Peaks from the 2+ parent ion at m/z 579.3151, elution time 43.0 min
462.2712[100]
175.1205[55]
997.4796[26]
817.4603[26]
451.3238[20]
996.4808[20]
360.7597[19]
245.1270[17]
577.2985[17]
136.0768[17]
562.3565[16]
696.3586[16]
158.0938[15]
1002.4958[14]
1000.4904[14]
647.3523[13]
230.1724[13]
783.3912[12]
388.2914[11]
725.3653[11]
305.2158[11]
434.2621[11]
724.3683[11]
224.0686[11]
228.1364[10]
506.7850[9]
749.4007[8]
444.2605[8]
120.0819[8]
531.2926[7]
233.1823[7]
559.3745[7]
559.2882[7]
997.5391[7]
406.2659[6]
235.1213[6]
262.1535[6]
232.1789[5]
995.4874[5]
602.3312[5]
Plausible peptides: {"[+304.2071]-EFDSISR": 0.99}
PTMs: a TMTpro tag on the N-terminus
Formula: C44[13C]7H81N11[15N]2O17
Monoisotopic mass: 1156.6049 Da
Mass error: +9.3 ppm
Bonds covered: 6 of 6
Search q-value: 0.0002
Species: Mus musculus
Identified fragments: y4 (462.2712), y1 (175.1205), y2-NH3 (245.1270), y5 (577.2985), b3 (696.3586), y1-NH3 (158.0938), b4 (783.3912), tag ion (305.2158), b1 (434.2621), y6 (724.3683), y4-H2O (444.2605), Imm-F (120.0819), y5-H2O (559.2882), a1 (406.2659), y2 (262.1535)

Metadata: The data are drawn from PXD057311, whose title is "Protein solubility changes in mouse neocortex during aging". Sample origin: Mus musculus. Recorded for this sample: run type: fraction series; material: neocortex; fraction: basic pH fraction 42. Protease used: trypsin. Acquired on Orbitrap Exploris 480 with HCD.